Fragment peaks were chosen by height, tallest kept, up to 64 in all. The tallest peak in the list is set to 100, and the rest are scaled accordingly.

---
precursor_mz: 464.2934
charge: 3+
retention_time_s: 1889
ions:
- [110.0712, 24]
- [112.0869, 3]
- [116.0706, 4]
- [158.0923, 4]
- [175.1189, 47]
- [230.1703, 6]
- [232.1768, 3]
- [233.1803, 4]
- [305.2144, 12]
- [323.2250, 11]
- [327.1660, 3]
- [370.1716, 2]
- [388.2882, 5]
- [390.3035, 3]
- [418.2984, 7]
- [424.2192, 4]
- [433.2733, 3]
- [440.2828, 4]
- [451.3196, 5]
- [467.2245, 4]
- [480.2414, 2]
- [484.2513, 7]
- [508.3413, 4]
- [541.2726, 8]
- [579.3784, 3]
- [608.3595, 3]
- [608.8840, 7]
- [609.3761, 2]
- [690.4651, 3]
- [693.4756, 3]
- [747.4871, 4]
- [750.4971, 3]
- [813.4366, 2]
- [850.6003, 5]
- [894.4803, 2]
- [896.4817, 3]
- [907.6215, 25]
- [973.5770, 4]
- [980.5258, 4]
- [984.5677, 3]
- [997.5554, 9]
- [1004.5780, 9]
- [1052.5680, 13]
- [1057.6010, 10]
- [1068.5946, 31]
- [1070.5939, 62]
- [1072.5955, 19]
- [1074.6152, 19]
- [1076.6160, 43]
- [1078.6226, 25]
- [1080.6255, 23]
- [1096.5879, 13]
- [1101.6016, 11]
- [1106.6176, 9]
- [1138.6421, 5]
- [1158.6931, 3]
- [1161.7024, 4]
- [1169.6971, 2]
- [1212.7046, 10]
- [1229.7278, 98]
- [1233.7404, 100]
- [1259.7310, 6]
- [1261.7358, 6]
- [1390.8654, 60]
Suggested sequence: (+304.21)-LK(+304.21)GPPDR
P(correct): 90%
Theoretical neutral mass: 1389.8589 Da; Precursor mass error: -0.4 ppm; Backbone bonds with an ion: 4 of 6; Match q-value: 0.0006; Precursor neutral mass: 1389.858 Da
Matched peaks: 112.0869: Imm-R-NH3, 158.0923: y1-NH3, 175.1189: y1, 305.2144: tag ion, 370.1716: y3-NH3, 390.3035: a1, 418.2984: b1, 467.2245: y4-NH3, 484.2513: y4, 541.2726: y5, 608.8840: b6(2+), 850.6003: b2, 907.6215: b3, 973.5770: y6, 1390.8654: p

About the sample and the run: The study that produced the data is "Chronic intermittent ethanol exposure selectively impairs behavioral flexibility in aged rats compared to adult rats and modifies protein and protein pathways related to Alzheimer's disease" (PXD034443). Taxon: Rattus norvegicus. Sample conditions: material: hippocampus; time: aged (70 weeks old at start); tmt mix: ethanol gavage and water gavage rats; fraction: 14. The peptides come from proteins digested with trypsin. Analysis was carried out on Q Exactive HF.